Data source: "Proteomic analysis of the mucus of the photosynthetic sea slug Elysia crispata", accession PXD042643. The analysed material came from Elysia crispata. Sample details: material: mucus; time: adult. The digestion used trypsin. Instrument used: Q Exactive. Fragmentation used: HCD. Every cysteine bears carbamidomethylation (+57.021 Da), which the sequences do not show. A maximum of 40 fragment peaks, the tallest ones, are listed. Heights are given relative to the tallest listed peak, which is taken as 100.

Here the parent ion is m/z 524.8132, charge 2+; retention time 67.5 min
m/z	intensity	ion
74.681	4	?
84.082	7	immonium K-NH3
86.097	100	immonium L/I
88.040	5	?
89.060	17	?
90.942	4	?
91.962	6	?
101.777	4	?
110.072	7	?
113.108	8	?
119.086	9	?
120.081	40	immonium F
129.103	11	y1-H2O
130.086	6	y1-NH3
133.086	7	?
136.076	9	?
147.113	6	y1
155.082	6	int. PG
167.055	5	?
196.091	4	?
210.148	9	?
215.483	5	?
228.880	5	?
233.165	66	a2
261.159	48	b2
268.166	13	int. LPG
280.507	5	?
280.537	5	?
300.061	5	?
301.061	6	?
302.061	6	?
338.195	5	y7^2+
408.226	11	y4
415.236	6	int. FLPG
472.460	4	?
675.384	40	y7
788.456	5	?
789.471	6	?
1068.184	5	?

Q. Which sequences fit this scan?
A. IFLPGLFGGK, confident, 98%

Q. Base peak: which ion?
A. Ion: immonium L/I. m/z: 86.097. Corresponds to the immonium ion of leucine or isoleucine.